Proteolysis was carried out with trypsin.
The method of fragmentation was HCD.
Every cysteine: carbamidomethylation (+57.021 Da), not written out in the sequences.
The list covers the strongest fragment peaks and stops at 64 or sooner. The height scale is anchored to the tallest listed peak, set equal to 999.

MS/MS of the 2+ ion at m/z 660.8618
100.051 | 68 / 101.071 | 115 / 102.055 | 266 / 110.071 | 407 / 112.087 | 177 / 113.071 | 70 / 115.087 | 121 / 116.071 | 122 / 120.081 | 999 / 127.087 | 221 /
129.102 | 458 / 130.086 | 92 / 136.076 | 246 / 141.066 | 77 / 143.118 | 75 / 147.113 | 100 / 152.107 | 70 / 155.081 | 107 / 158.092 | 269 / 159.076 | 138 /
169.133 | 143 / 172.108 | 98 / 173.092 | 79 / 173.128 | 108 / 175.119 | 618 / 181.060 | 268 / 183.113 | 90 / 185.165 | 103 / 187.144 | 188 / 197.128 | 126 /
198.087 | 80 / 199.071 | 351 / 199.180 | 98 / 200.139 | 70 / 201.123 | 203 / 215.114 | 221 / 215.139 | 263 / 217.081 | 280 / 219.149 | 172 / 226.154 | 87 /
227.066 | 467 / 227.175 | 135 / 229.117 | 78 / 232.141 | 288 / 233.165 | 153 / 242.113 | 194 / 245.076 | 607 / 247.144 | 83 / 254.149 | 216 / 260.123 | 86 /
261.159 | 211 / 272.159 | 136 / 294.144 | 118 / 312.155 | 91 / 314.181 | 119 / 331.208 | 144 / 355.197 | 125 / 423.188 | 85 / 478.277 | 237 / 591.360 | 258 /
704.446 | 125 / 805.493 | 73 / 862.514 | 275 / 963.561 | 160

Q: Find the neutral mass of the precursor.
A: 1319.709 Da = 2 × (m/z − 1.00728).

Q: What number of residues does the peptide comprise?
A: 12 amino acid residues.

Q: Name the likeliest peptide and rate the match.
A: EDLTGTILFVGR
Est. probability: 99%
Other contenders: -

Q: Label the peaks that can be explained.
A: 175.119 y1, 232.141 y2, 331.208 y3, 478.277 y4, 591.360 y5, 704.446 y6, 805.493 y7, 862.514 y8, 963.561 y9, 245.076 b2, 158.092 y1-NH3, 215.114 y2-NH3, 314.181 y3-NH3, 227.066 b2-H2O, 102.055 a1, 217.081 a2, 141.066 internal TG-H2O, 159.076 internal TG, 187.144 internal LT-CO, 197.128 internal LT-H2O, 199.180 internal IL-CO, 201.123 internal DL-CO, 215.139 internal LT, 219.149 internal FV-CO, 227.175 internal IL, 229.117 internal DL, 233.165 internal LF-CO, 242.113 internal TGT-H2O, 247.144 internal FV, 254.149 internal LTG-H2O, 260.123 internal TGT, 261.159 internal LF, 272.159 internal LTG, 112.087 immonium R-NH3, 120.081 immonium F